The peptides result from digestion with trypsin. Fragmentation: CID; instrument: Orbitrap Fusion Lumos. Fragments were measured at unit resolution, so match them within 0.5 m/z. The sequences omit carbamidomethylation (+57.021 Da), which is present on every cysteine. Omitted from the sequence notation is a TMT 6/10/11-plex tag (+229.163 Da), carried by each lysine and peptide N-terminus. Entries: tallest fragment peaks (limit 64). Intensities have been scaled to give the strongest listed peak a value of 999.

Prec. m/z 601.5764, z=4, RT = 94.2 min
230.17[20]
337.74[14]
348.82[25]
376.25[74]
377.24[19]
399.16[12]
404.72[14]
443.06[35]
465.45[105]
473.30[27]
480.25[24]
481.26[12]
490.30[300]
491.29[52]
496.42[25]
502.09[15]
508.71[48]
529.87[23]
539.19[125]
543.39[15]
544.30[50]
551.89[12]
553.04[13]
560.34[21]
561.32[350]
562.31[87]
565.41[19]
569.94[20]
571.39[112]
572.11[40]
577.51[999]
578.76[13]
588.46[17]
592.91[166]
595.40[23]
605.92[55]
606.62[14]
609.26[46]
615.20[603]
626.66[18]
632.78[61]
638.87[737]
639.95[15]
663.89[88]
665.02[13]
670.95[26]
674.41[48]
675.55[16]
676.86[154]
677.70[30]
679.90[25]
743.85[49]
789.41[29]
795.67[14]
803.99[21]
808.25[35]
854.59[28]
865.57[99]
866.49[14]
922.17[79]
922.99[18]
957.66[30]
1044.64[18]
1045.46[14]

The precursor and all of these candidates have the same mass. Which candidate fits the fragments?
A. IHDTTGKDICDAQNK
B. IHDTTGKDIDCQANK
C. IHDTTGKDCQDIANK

Choice C (IHDTTGKDCQDIANK).

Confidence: 99%
Peak annotations: 376.25 y1, 490.30 y2, 561.32 y3, 674.41 y4, 789.41 y5, 803.99 y10(2+), 480.25 b2, 595.40 b3, 348.82 b4(2+), 663.89 b8(2+), 743.85 b9(2+), 808.25 b10(2+), 865.57 b11(2+), 577.51 b11(3+), 922.17 b12(2+), 615.20 b12(3+), 957.66 b13(2+), 638.87 b13(3+), 676.86 b14(3+), 473.30 y2-NH3, 544.30 y3-NH3, 571.39 b11-H2O(3+), 539.19 y7(2+) or b10(3+), 377.24 y1 M+1, 491.29 y2 M+1, 562.31 y3 M+1, 675.55 y4 M+1